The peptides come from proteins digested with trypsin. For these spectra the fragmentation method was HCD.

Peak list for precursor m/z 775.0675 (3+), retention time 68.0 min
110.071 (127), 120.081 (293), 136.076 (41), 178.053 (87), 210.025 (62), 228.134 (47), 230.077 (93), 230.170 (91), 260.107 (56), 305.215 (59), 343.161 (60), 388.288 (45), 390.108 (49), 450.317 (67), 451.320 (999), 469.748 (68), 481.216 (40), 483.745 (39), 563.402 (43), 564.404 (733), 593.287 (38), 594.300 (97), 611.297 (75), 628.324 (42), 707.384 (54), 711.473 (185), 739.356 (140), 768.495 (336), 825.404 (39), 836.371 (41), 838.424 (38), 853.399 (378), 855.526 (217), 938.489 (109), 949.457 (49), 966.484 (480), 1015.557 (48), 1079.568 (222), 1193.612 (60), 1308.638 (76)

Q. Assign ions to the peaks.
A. 451.320 is y1; 564.404 is y2; 966.484 is b9; 853.399 is b8; 768.495 is y4; 120.081 is F immonium; 1079.568 is b10; 855.526 is y5; 711.473 is y3; 739.356 is b7; 110.071 is H immonium; 938.489 is a9; 230.077 is int(ND); 1308.638 is b12; 611.297 is b6; 1193.612 is b11; 343.161 is int(IND); 305.215 is intact tag; 260.107 is b3; 949.457 is b9-NH3; 390.108 is int(NDC[Carbamidomethyl]); 1015.557 is y6; 228.134 is int(NI); 836.371 is b8-NH3; 481.216 is int(THQN); 483.745 is b9++; 825.404 is a8; 593.287 is b6-H2O

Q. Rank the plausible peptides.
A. GAMITHQNIINDC[Carbamidomethyl]SGFIK[TMTpro]
Match probability: 99%